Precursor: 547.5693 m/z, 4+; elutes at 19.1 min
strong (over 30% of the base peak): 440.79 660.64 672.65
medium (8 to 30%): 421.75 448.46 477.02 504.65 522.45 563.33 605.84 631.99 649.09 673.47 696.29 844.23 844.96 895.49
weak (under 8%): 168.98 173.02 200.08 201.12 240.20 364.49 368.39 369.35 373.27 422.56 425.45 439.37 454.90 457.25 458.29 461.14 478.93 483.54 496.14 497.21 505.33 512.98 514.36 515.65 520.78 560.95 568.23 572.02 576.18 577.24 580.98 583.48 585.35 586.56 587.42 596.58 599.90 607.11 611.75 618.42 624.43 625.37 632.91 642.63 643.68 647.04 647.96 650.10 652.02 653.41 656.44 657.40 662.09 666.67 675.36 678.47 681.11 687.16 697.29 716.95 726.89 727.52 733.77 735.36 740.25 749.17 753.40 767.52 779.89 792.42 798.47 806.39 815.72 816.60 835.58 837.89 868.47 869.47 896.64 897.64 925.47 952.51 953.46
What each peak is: 173.02 [b(2)] | 373.27 [b(4)] | 440.79 [y(14)^3] | 448.46 [y(10)^2] | 457.25 [y(5)] | 458.29 [y(5) isotope] | 563.33 [y(18)^3] | 585.35 [y(6)] | 605.84 [y(19)^3] | 649.09 [y(20)^3] | 656.44 [y(7)] | 657.40 [y(7) isotope] | 660.64 [y(14)^2] | 672.65 [y(21)^3] | 696.29 [y(22)^3] | 727.52 [y(8)] | 798.47 [y(9)] | 844.23 [y(18)^2] | 868.47 [b(9)] | 869.47 [b(9) isotope] | 895.49 [y(10)] | 896.64 [y(10) isotope]
Best hit: TAAEKPAAKPAAK[Carbamidomethyl]PAAAKPAAAK
Confidence: tentative, 50%
Other possibilities: TAAEKPAAK[Carbamidomethyl]PAAKPAAAKPAAAK, speculative, 15%

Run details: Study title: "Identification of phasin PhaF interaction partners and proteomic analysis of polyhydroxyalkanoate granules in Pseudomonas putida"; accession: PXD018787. The sample material stems from Pseudomonas putida KT2440. Conditions of this sample: strain: KT2440; material: soluble cell lysate, Ni-Sepharose eluate; treatment: His6-PhaF bait pull-down; medium: M63 nitrogen-limited minimal medium with 15 mM sodium octanoate; time: 24 hours; extract: Ni-Sepharose affinity elution. The peptides come from proteins digested with trypsin. The instrument was LTQ Orbitrap Velos, and the fragmentation method was CID. Fragment m/z values are accurate only to about 0.5.